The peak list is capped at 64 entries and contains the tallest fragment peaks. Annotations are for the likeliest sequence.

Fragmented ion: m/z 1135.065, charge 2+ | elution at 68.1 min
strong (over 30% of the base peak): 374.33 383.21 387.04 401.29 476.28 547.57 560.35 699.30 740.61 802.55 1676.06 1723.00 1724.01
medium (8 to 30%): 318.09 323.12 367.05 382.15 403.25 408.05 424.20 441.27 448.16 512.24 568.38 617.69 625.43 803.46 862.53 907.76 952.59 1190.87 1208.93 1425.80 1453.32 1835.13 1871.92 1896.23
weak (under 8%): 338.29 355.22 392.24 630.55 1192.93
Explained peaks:
mz,ion
1724.01,y16 iso1
1723.00,y16
802.55,y7
560.35,y5
740.61,b7-H2O
547.57,b5
374.33,y3
401.29,b4-H2O
803.46,y7 iso1
1896.23,b18
318.09,b3
1190.87,y11
Candidate peptides:
#1 M(ox)AVTQPNSSFFAGILEGELNK (0.90)
Modified residues: oxidation on M1
Calculated mass: 2268.1096 Da
Share of listed intensity explained: 50%
Backbone bonds with an ion: 6 of 20
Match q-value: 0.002
From protein: Fibronectin type III domain-containing protein 8 (Fndc8, Q9D2H8)
Taxon: Mus musculus
Residues whose order the peaks leave open: M1-V3, T4-Q5, P6-F10, F11-I14, L15-E16, G17-E18, L19-K21

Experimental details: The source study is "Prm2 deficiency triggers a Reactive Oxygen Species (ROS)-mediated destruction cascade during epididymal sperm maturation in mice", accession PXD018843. Sample: Mus musculus. Proteins were cut into peptides with trypsin. The instrument was LTQ Orbitrap Elite, and the fragmentation method was CID. Low-resolution MS/MS; allow 0.5 m/z on fragment masses.